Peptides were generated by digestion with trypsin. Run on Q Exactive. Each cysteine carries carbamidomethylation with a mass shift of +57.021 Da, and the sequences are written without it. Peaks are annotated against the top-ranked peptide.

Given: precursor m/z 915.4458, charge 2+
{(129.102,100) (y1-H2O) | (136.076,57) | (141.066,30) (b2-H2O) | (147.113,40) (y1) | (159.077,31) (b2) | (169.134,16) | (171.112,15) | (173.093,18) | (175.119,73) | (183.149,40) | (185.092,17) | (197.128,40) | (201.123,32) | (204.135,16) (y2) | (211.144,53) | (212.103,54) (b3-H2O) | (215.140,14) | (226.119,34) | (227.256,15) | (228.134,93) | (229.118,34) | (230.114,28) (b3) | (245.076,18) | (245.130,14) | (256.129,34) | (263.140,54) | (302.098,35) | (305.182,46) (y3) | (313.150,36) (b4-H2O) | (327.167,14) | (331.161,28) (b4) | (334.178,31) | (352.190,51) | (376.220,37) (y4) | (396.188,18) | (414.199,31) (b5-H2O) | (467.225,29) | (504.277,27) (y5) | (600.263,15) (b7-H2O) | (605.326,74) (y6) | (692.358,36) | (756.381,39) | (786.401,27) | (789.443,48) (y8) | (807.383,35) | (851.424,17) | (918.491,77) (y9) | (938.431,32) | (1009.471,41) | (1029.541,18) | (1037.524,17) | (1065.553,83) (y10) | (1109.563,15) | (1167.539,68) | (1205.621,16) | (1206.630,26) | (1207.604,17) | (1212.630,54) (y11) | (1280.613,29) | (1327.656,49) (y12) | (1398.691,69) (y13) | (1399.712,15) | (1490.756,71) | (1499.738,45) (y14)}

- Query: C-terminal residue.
  That is lysine (K).

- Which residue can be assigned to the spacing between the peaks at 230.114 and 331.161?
  Gap of 101.047 observed, consistent with residue mass 101.048 for threonine (T).

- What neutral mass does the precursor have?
  1828.877 Da, the result of (m/z minus 1.00728) times 2.

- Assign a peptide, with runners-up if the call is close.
  GTATTADFFEALTQATGK (99%)

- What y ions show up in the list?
  y1, y2, y3, y4, y5, y6, y8, y9, y10, y11, y12, y13 and y14.

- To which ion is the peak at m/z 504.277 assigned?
  That peak, m/z 504.277, is y5: the last 5 residues (QATGK), charge 1+.

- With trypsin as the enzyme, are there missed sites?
  There are none.